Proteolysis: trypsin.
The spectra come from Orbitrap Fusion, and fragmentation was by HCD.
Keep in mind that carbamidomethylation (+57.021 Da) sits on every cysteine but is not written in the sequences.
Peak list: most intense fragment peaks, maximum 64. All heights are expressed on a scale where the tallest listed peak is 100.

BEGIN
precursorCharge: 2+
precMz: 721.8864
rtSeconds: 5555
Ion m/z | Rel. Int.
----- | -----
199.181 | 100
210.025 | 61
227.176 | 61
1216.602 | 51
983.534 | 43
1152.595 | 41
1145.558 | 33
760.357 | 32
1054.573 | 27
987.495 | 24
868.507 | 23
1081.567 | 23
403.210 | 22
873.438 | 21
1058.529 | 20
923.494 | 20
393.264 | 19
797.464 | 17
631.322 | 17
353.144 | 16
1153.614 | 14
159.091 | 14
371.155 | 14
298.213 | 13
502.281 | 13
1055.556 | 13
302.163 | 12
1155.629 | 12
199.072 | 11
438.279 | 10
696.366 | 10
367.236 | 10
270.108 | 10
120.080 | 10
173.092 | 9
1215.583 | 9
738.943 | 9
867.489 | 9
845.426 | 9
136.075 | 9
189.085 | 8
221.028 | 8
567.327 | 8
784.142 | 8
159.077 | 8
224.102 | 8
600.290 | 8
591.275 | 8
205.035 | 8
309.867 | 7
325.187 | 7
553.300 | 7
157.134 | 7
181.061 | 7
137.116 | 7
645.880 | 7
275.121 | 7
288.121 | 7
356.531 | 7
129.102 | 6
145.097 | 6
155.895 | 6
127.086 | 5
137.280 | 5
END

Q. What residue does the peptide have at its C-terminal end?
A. K, lysine.

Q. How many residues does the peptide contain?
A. Residues: 13.

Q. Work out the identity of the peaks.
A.
y2 302.163
y3 403.210
y4 502.281
y5 631.322
y6 760.357
y7 873.438
y8 987.495
y9 1058.529
y10 1145.558
y11 1216.602
b2 227.176
b3 298.213
y1-H2O 137.116
y4-CH4SO 438.279
y5-CH4SO 567.327
y6-CH4SO 696.366
y10-CH4SO 1081.567
y11-CH4SO 1152.595
y11-NH3++ 600.290
b4-H2O 367.236
b6-NH3 553.300
b9-H2O 923.494
a2 199.181
AS internal 159.077

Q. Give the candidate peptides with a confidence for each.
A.
1. LLASANLEEVTM[Oxidation]K[Label:13C(6)15N(2)], 0.99

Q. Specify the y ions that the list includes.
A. y2, y3, y4, y5, y6, y7, y8, y9, y10 and y11.